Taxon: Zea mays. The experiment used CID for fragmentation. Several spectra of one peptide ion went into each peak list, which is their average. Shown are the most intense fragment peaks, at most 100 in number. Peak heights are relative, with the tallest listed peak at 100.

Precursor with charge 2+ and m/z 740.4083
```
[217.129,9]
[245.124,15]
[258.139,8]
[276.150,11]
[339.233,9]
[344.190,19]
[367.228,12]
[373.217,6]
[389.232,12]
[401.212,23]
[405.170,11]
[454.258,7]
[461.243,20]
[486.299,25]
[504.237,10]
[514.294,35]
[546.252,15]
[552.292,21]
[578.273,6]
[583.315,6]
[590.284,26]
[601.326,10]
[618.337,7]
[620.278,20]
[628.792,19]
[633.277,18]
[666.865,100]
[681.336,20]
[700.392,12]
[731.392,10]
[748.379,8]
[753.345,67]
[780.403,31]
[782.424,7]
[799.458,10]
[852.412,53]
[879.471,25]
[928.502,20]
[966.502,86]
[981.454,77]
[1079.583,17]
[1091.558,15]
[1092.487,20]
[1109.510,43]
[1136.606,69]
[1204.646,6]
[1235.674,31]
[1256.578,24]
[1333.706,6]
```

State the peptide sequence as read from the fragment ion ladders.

Precursor: m/z 740.4083; charge: 2+; neutral mass: 1478.802 Da.

With water plus a proton (19.018) as the starting point, the y ladder from the C-terminus reads:
y2 276.150: +257.132 = tentatively A + W, or E + K, or R + T, order unknown
y3 389.232: +113.082 = L/I
y4 552.292: +163.060 = Y
y5 681.336: +129.044 = E
y6 780.403: +99.067 = V
y7 879.471: +99.068 = V
y8 966.502: +87.031 = S
y9 1079.583: +113.081 = L/I
y10 1136.606: +57.023 = G
y11 1235.674: +99.068 = V
From the last y ion up to MH+: 244.14 = tentatively F + P, or L/I + M, order unknown

Start at 1.007 (a proton) and follow the b series from the N-terminus:
b2 245.124: +244.117 = tentatively F + P, or L/I + M, order unknown
b3 344.190: +99.066 = V
b4 401.212: +57.022 = G
b5 514.294: +113.082 = L/I
b6 601.326: +87.032 = S
b7 700.392: +99.066 = V
b8 799.458: +99.066 = V
b9 928.502: +129.044 = E
b10 1091.558: +163.056 = Y
b11 1204.646: +113.088 = L/I
Going from the last b ion to the whole peptide (MH+ minus water): 257.15 = tentatively E + K, or R + T, order unknown

These steps get as far as (244.117 Da)VGLSVVEYL(257.132 Da), leaving the gaps open. L is written for L/I.

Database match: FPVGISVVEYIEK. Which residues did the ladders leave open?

- FP: calculated 244.121, observed 244.117
- EK: calculated 257.138, observed 257.132
The whole peptide comes to 1478.802 Da, against 1478.802 measured.

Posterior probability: 99%
Identified fragments:
217.129 → a2
245.124 → b2
258.139 → y2-H2O
276.150 → y2
344.190 → b3
367.228 → PVGI internal
373.217 → a4
389.232 → y3
401.212 → b4
454.258 → PVGIS internal
486.299 → a5
514.294 → b5
552.292 → y4
583.315 → b6-H2O
601.326 → b6
618.337 → y11^2
666.865 → y12^2
681.336 → y5
700.392 → b7
731.392 → precursor-H2O^2
780.403 → y6
799.458 → b8
879.471 → y7
928.502 → b9
966.502 → y8
1079.583 → y9
1091.558 → b10
1136.606 → y10
1204.646 → b11
1235.674 → y11